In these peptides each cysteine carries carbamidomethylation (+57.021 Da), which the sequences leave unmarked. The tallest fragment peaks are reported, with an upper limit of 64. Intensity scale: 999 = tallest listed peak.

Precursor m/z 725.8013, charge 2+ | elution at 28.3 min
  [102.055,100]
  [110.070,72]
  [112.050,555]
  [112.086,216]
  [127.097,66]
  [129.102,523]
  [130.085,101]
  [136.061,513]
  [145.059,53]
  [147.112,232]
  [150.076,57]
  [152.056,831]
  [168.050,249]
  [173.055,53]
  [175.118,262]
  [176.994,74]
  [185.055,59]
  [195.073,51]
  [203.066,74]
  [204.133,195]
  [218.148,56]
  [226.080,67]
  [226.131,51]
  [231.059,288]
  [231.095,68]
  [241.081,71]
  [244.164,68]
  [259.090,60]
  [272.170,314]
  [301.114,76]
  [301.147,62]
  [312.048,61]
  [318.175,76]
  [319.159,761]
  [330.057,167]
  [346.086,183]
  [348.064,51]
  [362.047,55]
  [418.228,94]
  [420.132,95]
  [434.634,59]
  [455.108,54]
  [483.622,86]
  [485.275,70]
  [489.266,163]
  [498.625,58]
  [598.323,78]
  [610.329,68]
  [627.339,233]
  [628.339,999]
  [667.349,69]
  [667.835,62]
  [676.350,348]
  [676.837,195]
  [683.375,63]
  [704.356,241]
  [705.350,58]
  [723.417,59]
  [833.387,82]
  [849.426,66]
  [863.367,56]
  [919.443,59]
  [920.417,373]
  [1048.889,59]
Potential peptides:
1. DDDGQSESQAVN[Deamidated]GK 0.98
Elemental formula: C55H87N17O29
Monoisotopic mass: 1449.5856 Da
Error: +1.7 ppm
Cleavages seen: 10 of 13
Species: Rattus norvegicus
Stretches of unproven order: G4-Q5, S8-Q9
Labelled peaks: 102.055: imm. E; 129.102: y1-H2O; 130.085: y1-NH3; 147.112: y1; 203.066: a2; 204.133: y2; 231.059: b2; 301.114: int. DGQ; 301.147: y3-H2O; 319.159: y3; 346.086: b3; 418.228: y4; 489.266: y5; 704.356: y7; 833.387: y8; 920.417: y9

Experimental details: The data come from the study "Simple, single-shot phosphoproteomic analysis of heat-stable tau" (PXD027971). The study's record names Macaca mulatta and Rattus norvegicus. Enzymatic digestion was performed using trypsin. Recorded on Q Exactive.